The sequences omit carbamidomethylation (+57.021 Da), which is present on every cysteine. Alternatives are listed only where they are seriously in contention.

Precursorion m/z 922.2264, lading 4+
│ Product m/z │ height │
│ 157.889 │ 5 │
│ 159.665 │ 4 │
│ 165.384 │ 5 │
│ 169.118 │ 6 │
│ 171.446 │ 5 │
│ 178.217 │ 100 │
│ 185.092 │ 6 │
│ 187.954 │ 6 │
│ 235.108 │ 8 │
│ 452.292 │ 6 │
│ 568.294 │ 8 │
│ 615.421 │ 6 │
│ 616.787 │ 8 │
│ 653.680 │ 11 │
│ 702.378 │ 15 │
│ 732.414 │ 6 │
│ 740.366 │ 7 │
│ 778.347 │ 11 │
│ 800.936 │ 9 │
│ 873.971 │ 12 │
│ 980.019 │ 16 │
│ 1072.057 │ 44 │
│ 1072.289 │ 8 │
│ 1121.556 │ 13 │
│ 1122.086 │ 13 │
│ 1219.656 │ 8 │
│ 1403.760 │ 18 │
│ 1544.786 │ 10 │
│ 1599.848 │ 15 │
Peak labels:
1219.656	y10
1403.760	y12 +PS
702.378	y12++
1599.848	y14 +PV
873.971	y15++ +F
980.019	y17++ +PD
653.680	y17+++
1072.057	y19++ +PS
778.347	b5
616.787	b9++
235.108	a2
185.092	int PS
568.294	int PLDEL
Candidate: DFCK[GG]IPLDELVVPSPDFPVPSPYLLSDKEVR - fairly confident, 90%
PTMs: a diglycine remnant of ubiquitin on K4 | Chemical formula: C169H261N39O51S | Calculated monoisotopic mass: 3684.8749 Da | Error: +0.4 ppm | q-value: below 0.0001

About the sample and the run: The material is from Homo sapiens. Sample conditions: strain: HEK293T; material: cells; genotype: mysterin RING finger mutant (H4014N) overexpression; extract: K-ε-GG ubiquitin remnant peptide enrichment. Proteins were subjected to digestion with trypsin. Recorded with HCD fragmentation (instrument: Orbitrap Fusion Lumos).